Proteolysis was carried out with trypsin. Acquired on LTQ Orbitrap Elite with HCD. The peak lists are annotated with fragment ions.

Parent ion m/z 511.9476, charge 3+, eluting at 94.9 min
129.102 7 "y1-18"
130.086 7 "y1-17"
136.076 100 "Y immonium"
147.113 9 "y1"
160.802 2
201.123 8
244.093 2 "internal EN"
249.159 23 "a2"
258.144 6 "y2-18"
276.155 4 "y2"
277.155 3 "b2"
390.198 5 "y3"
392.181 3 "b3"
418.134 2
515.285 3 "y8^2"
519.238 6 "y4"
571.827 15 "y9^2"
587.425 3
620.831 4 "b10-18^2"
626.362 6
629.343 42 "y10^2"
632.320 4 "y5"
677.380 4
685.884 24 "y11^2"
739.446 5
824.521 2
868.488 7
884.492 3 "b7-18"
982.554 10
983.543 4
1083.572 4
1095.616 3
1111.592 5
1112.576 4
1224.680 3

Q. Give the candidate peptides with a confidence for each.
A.
1. YLDLQRILENEK: 0.99

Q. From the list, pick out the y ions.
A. y1, y2, y3, y4, y5, y8, y9, y10 and y11.

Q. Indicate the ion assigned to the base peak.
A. m/z 136.076 represents Y immonium, namely the immonium ion of tyrosine.

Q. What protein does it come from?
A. Tubulin-specific chaperone A (TBCA, O75347), residues 75 to 86.